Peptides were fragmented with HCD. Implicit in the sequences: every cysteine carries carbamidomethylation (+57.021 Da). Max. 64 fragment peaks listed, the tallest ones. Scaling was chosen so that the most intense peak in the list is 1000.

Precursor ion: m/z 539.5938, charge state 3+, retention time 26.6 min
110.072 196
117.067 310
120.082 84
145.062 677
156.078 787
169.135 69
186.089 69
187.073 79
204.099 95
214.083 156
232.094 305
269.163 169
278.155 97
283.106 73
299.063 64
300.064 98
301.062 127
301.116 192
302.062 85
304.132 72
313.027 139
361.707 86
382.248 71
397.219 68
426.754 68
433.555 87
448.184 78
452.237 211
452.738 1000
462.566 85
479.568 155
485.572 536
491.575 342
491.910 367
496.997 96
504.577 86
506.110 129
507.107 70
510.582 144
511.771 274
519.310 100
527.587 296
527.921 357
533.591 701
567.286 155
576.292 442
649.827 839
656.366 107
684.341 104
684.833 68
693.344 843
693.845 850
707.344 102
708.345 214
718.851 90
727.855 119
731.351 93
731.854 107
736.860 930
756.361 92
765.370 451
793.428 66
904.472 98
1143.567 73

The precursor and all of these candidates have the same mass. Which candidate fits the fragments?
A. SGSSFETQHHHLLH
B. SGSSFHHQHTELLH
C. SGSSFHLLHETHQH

Candidate A. Matching b and y ions: 16 for A, 11 for B and 9 for C.

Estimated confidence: firm, 99%
Identified fragments: immonium H (110.07), a2 (117.07), immonium F (120.08), b2 (145.06), y1 (156.08), a3 (204.10), b3-H2O (214.08), b3 (232.09), y2 (269.16), b4-H2O (301.12), y3 (382.25), y6++ (397.22), b5-H2O (448.18), y7-NH3++ (452.74), y11+++ (462.57), y12+++ (491.58), y12+++ isotope (491.91), y13+++ (510.58), y8++ (511.77), y4 (519.31), parent-H2O+++ (533.59), y9-H2O++ (567.29), y9++ (576.29), y10++ (649.83), y5 (656.37), y11-H2O++ (684.34), y11-NH3++ (684.83), y11++ (693.34), y11++ isotope (693.85), y12-H2O++ (727.86), b13++ (731.35), b13++ isotope (731.85), y12++ (736.86), y13-H2O++ (756.36), y13++ (765.37), y6 (793.43)